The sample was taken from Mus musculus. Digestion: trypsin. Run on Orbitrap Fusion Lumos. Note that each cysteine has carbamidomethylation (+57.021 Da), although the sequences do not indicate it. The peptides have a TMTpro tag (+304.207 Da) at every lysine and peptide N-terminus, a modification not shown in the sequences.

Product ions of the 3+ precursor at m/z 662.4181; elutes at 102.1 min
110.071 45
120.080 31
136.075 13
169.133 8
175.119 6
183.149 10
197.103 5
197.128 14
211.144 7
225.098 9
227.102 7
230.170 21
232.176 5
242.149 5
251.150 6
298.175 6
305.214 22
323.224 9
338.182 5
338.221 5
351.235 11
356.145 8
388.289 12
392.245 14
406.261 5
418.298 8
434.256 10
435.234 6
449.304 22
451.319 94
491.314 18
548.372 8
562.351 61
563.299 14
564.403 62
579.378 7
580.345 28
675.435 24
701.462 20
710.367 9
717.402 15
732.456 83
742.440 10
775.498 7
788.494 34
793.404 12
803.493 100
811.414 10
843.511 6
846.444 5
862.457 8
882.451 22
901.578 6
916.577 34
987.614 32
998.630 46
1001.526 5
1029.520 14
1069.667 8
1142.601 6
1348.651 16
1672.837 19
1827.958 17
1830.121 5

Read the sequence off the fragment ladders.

The precursor at m/z 662.4181, charge 3+, has a neutral mass of 1984.232 Da.

y fragments, read from the C-terminus, starting with one water and one proton (19.018):
y1 451.319: +432.301 = K(+304.21)
y2 564.403: +113.084 = L/I
y3 701.462: +137.059 = H
y4 788.494: +87.032 = S
y5 901.578: +113.084 = L/I
y6 998.630: +97.052 = P
y7 1069.667: +71.037 = A
Subtract the last y ion from the whole peptide (MH+): 915.57 = a stretch of undetermined residues

The b series goes from the N-terminus, and its starting value is a proton (1.007):
b1 392.245: +391.238 = S with the terminal +304.21
b2 491.314: +99.069 = V
b3 562.351: +71.037 = A
b4 675.435: +113.084 = L/I
b5 732.456: +57.021 = G
b6 803.493: +71.037 = A
b7 916.577: +113.084 = L/I
b8 987.614: +71.037 = A

Answer: the peptide is SVAIGALAPLSHLK, with calculated mass 1984.233 Da. Telling L from I takes more than these masses.

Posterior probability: 99%
Peak assignments: 451.32: y1, 564.40: y2, 701.46: y3, 351.24: y3 2+, 788.49: y4, 901.58: y5, 998.63: y6, 1069.67: y7, 392.25: b1, 491.31: b2, 562.35: b3, 675.44: b4, 732.46: b5, 803.49: b6, 916.58: b7, 987.61: b8, 775.50: a6, 183.15: int(PL-CO), 197.10: int(SH-CO), 211.14: int(PL), 225.10: int(SH), 242.15: int(AIG), 251.15: int(HL), 298.18: int(PLS), 338.18: int(LSH), 435.23: int(PLSH), 110.07: immonium H, 305.21: cleaved tag